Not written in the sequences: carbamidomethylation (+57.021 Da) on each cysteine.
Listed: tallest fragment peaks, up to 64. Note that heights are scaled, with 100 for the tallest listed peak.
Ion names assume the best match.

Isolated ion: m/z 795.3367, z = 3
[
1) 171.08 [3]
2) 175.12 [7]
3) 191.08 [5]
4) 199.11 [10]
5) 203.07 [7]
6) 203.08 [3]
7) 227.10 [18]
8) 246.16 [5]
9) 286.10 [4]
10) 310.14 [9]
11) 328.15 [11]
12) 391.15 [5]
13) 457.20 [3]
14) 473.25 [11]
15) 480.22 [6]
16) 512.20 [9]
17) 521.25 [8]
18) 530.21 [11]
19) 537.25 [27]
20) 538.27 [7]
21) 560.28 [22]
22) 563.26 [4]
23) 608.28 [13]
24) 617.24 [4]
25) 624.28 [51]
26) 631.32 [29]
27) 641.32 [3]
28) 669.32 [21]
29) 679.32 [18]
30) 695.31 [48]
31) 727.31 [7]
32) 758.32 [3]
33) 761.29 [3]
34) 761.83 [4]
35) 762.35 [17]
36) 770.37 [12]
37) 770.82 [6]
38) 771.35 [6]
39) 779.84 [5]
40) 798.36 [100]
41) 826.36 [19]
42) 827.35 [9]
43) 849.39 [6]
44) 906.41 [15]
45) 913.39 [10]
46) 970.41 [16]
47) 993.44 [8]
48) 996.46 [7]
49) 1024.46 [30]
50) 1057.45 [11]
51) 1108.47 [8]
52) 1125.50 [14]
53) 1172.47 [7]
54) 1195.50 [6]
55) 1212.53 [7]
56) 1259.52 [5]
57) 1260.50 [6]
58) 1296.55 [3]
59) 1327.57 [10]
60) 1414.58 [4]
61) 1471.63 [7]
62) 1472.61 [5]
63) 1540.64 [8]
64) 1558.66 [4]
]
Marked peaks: 175.12 is y1, 246.16 is y2, 480.22 is y4, 537.25 is y5, 624.28 is y6, 695.31 is y7, 826.36 is y8, 913.39 is y9, 457.20 is y9++, 970.41 is y10, 1057.45 is y11, 1172.47 is y12, 1259.52 is y13, 669.32 is b5, 798.36 is b6, 1024.46 is b8, 1125.50 is b9, 563.26 is b9++, 1212.53 is b10, 1327.57 is b11, 1414.58 is b12, 1471.63 is b13, 1558.66 is b14, 779.84 is b14++, 473.25 is y5-CH4SO, 560.28 is y6-CH4SO, 631.32 is y7-CH4SO, 762.35 is y8-CH4SO, 849.39 is y9-CH4SO, 906.41 is y10-CH4SO, 993.44 is y11-CH4SO, 1296.55 is y14-CH4SO, 521.25 is b4-NH3, 1108.47 is b9-NH3, 1195.50 is b10-NH3, 727.31 is b13-H2O++, 1540.64 is b14-H2O, 770.82 is b14-H2O++, 641.32 is a5, 770.37 is a6, 996.46 is a8, 199.11 is int. EP-CO, 203.07 is int. SD, 203.08 is int. MA, 227.10 is int. EP, 310.14 is int. PET-H2O, 328.15 is int. PET, 391.15 is int. TSDS, 530.21 is int. PETSD, 617.24 is int. PETSDS
Proposed sequence: ARFYMEPETSDSGSMASGSM[Oxidation]AR
Probability correct: 98%
Other candidates: none
Formula: C96H150N28O37S3 | Error: +0.2 ppm | Intensity explained: 88% | Cleavages seen: 15 of 21 | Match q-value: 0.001 | Neutral mass: 2382.988 Da | Residues the ladder does not order: A1-M5, P7-E8, S19-M20

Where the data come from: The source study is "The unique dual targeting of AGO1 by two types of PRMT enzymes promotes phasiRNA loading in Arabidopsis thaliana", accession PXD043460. Sample organism: Arabidopsis thaliana. The study examines arginine methylation of the Arabidopsis silencing effector AGO1 and the PRMT enzymes responsible. An AGO1 protein band excised from SDS-PAGE was digested and analysed by LC-MS/MS to map symmetric and asymmetric arginine dimethylation sites. Conditions of this sample: extract: in-gel trypsin digest. Enzyme used for proteolysis: trypsin. MS instrument: Q Exactive.